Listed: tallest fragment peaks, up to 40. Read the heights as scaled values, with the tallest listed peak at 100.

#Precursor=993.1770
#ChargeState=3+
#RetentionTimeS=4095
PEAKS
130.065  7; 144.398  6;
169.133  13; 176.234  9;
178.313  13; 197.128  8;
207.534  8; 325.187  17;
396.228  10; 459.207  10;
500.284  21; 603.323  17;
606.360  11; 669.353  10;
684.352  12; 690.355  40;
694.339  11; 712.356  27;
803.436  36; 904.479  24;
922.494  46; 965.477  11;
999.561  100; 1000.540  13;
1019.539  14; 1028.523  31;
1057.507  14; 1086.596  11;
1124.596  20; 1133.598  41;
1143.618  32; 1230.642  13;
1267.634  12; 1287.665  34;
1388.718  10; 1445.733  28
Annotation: {"y7": 603.323, "y8": 690.355, "y9": 803.436, "y11": 999.561, "y11(2+)": 500.284, "y12": 1086.596, "y13": 1143.618, "y14": 1230.642, "y15": 1287.665, "y16": 1388.718, "y17": 1445.733, "y23(2+)": 1028.523, "y25(2+)": 1133.598, "b4": 459.207, "b7": 712.356, "b9": 922.494, "b10": 1019.539, "y25-18(2+)": 1124.596, "b2-18": 197.128, "b7-18": 694.339, "b9-18": 904.479, "internal PVQ": 325.187, "internal PVQA": 396.228, "internal PLPVQA": 606.360}
Best match: LTDEGPVPLPVQASQGTGSGSPVISSGAAAAR (prob. 90%)
Modified residues: none; Chemical formula: C126H209N37O46; Theoretical neutral mass: 2976.5152 Da; Intensity explained: 83%; Bonds covered: 14 of 31; Protein's organism: Rhodotorula toruloides; Precursor neutral mass: 2976.509 Da; Order not fixed by the main ion series: L1-E4, G5-V7, P8-L9, V11-Q15, P22-V23, S26-R32

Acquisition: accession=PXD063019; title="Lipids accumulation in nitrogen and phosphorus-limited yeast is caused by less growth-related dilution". The study's record names Yarrowia lipolytica and Rhodotorula toruloides. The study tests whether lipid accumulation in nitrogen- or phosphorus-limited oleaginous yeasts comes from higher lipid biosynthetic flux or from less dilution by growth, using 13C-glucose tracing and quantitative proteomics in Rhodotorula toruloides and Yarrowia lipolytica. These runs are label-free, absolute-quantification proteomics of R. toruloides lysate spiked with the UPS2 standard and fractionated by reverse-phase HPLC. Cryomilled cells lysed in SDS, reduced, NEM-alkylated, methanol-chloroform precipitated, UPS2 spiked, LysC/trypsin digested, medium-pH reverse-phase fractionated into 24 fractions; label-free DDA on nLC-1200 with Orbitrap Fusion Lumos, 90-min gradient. Recorded for this sample: strain: IFO0880; material: cells; method: label-free data-dependent acquisition, Orbitrap Fusion Lumos. The enzyme used for digestion was trypsin. For these spectra the fragmentation method was HCD.